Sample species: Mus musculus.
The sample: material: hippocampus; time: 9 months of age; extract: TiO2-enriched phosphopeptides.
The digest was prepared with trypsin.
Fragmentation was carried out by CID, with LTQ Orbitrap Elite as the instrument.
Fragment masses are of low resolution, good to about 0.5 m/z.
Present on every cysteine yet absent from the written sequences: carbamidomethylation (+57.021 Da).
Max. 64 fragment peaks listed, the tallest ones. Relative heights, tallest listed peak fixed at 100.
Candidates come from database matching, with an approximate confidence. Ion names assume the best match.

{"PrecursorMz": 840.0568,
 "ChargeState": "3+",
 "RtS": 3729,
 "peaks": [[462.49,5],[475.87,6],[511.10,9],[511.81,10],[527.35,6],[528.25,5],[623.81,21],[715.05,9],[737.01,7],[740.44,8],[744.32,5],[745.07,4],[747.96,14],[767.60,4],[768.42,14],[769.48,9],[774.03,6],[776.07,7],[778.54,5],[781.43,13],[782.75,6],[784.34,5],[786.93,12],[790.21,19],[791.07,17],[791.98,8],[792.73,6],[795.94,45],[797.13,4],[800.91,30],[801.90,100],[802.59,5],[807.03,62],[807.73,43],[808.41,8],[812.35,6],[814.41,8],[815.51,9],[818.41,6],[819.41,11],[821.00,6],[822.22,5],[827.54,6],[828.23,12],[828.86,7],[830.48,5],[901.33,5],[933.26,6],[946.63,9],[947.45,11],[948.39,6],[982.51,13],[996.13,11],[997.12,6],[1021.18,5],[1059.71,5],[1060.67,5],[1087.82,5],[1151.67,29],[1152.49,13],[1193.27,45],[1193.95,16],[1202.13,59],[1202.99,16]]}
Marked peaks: {"b8++": 475.87, "b9++": 511.10, "b14++": 737.01, "b22++": 1151.67, "b23++": 1202.13, "b23+++": 801.90, "y8-H2O": 814.41, "b7-H2O": 819.41, "b9-H3PO4++": 462.49, "b23-H2O++": 1193.27, "b12++ or b13-H3PO4++": 623.81, "prec-H3PO4+++": 807.03}
Best hit: RRGS[Phospho]GQDLAGPAPETLEQTEGATP (confidence 0.80)
Observed mass: 2517.149 Da